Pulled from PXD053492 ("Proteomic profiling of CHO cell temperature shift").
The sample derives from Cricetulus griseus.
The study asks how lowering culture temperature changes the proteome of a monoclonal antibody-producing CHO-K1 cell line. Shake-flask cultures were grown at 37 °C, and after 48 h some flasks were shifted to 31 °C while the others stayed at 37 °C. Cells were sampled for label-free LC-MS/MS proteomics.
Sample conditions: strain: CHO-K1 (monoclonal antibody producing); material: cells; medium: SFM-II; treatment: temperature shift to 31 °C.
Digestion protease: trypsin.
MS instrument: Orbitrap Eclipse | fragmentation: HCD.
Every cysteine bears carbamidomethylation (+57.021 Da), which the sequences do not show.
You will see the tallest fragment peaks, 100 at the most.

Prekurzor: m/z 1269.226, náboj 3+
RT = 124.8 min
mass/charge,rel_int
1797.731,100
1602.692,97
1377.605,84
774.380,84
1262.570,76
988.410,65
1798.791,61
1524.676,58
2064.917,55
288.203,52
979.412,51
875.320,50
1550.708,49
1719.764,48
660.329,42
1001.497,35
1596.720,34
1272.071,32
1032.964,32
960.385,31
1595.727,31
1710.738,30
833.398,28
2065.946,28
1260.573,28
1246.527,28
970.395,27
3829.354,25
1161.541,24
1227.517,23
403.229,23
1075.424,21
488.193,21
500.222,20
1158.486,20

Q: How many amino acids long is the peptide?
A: Its length is 33 residues.

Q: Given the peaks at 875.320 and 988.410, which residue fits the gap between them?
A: Difference 113.090, in line with leucine or isoleucine (L/I) (residue mass 113.084).

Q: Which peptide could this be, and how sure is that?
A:
1. TQEEEEEISTSPSVSEFVSDAFDTCNLNQEDLR 0.90

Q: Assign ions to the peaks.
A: y2 = 288.203, y3 = 403.229, b4 = 488.193, y5 = 660.329, y6 = 774.380, b7 = 875.320, b8-H2O = 970.395, b8 = 988.410, y8 = 1001.497, b9 = 1075.424, b10-H2O = 1158.486, y9 = 1161.541, y10 = 1262.570, y22++ = 1272.071, y11 = 1377.605, y12 = 1524.676, y13 = 1595.727, y13 M+1 = 1596.720, y14 = 1710.738

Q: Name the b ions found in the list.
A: b4, b7, b8 and b9.

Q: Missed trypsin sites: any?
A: Zero missed sites.

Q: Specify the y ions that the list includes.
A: y2, y3, y5, y6, y8, y9, y10, y11, y12, y13, y14 and y22.

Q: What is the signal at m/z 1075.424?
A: m/z 1075.424 is due to b9, that is, the first 9 residues (TQEEEEEIS), charge 1+.